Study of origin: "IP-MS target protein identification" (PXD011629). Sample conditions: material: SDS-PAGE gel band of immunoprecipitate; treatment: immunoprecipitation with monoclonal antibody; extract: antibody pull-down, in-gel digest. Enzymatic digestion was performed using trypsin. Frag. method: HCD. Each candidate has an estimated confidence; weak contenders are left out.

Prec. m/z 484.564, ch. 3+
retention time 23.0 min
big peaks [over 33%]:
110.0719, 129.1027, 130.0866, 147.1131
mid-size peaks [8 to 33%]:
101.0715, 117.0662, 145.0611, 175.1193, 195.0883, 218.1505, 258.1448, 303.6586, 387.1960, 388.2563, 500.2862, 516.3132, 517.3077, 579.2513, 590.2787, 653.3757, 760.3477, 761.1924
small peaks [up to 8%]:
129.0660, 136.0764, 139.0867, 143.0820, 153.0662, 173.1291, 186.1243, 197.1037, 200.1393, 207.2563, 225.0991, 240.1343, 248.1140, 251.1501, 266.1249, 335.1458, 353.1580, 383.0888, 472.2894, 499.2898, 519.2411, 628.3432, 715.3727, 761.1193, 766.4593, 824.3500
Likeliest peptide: TRELQSM[+15.9949]ADQEK (confident, 99%)
Explained intensity: 47%
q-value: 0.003
Protein match: Pyrroline-5-carboxylate reductase 2 (PYCR2, Q96C36)
Fragment annotation:
- 129.1027: y1-H2O+
- 147.1131: y1+
- 130.0866: y1-NH3+
- 500.2862: b4+
- 387.1960: b3+
- 590.2787: y5+
- 101.0715: Q immonium
- 258.1448: y2-H2O+
- 760.3477: y7-CH4SO+
- 472.2894: a4+
- 519.2411: y4+
- 824.3500: y7+
- 628.3432: b5+
- 715.3727: b6+
Likely co-fragmented peptide: GSNTTSHLHQAVAK/3 at m/z 484.25, with b2+ 145.0611, y2+ 218.1505, y4+ 388.2563, y5+ 516.3132, y6+ 653.3757, y7+ 766.4593